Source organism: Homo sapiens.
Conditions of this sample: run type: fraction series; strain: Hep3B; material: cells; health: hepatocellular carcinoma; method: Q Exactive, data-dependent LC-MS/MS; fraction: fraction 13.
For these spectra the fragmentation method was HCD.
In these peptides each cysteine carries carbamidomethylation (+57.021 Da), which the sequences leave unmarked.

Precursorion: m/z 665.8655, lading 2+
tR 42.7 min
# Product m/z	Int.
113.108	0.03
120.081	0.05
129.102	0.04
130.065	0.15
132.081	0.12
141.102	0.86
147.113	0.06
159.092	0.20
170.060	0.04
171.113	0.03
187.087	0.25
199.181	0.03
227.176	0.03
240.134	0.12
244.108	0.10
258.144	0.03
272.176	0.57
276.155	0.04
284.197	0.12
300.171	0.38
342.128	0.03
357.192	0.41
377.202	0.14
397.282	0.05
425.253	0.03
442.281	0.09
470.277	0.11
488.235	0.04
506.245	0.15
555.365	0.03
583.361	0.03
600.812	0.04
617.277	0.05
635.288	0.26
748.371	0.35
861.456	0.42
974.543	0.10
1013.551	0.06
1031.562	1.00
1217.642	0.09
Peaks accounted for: 147.113 -> y1; 276.155 -> y2; 377.202 -> y3; 506.245 -> y4; 635.288 -> y5; 748.371 -> y6; 861.456 -> y7; 974.543 -> y8; 1031.562 -> y9; 1217.642 -> y10; 300.171 -> b2; 357.192 -> b3; 470.277 -> b4; 583.361 -> b5; 129.102 -> y1-H2O; 258.144 -> y2-H2O; 488.235 -> y4-H2O; 617.277 -> y5-H2O; 1013.551 -> y9-H2O; 600.812 -> y10-NH3²⁺; 272.176 -> a2; 442.281 -> a4; 555.365 -> a5; 171.113 -> int GL; 199.181 -> int LL-CO; 227.176 -> int LL; 244.108 -> int WG; 284.197 -> int GLL; 397.282 -> int GLLI; 159.092 -> Imm-W
First choice: LWGLLIEETEK (prob. 0.99)
PTMs: none; Elemental formula: C62H99N13O19; Monoisotopic mass: 1329.7180 Da; Error: -1.2 ppm; Species: Homo sapiens